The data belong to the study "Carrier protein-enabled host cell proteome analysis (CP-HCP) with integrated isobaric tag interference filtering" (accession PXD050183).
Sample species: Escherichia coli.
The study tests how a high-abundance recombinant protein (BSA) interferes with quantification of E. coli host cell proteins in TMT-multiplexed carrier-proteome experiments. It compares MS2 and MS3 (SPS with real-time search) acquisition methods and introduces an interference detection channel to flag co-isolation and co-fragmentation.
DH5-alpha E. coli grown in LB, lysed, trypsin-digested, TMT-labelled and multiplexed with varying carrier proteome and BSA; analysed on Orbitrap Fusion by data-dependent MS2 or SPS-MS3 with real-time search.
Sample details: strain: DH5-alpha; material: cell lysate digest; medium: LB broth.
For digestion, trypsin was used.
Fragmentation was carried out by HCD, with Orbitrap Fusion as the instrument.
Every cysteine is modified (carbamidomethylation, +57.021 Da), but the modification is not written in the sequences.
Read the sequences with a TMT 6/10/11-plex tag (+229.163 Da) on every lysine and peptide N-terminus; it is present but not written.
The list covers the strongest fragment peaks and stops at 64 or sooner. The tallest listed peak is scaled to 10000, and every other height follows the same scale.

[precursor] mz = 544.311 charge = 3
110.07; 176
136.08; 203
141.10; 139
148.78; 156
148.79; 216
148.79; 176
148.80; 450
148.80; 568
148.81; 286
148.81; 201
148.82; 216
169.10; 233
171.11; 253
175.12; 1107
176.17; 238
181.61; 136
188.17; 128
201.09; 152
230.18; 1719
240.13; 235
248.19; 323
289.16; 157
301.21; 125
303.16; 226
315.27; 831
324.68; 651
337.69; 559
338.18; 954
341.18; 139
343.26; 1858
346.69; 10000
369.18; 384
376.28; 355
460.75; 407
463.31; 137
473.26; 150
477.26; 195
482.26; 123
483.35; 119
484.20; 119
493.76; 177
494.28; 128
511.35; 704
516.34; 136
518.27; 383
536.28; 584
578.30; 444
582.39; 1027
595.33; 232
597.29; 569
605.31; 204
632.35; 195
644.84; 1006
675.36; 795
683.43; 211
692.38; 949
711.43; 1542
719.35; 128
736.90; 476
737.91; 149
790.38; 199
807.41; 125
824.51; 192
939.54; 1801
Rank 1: LPAAEIDPTYRR (0.99)
Modified residues: only the fixed ones | Molecular formula: C70[13C]4H120N19[15N]O21 | Monoisotopic mass: 1629.9041 Da | Intensity explained: 67% | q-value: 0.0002 | Source protein: Glycerol-3-phosphate transporter (glpT, P08194) | Protein positions: 14-25 | Taxon: Escherichia coli | Stretches of unproven order: P2-A3, Y10-R11
Matched peaks: 136.08: Imm-Y | 141.10: int(PA-28) | 169.10: int(PA) | 175.12: y1 | 201.09: int(AE) | 240.13: int(PAA) | 289.16: y4-18^2 | 337.69: y5-18^2 | 338.18: y5-17^2 | 346.69: y5^2 | 369.18: int(PAAE) | 460.75: y7^2 | 477.26: y3-17 | 482.26: int(PAAEI) | 494.28: y3 | 511.35: b3 | 518.27: int(PTYR) | 578.30: y4-17 | 582.39: b4 | 595.33: y4 | 597.29: int(PAAEID) | 644.84: y11^2 | 675.36: y5-17 | 692.38: y5 | 711.43: b5 | 790.38: y6-17 | 807.41: y6 | 824.51: b6 | 939.54: b7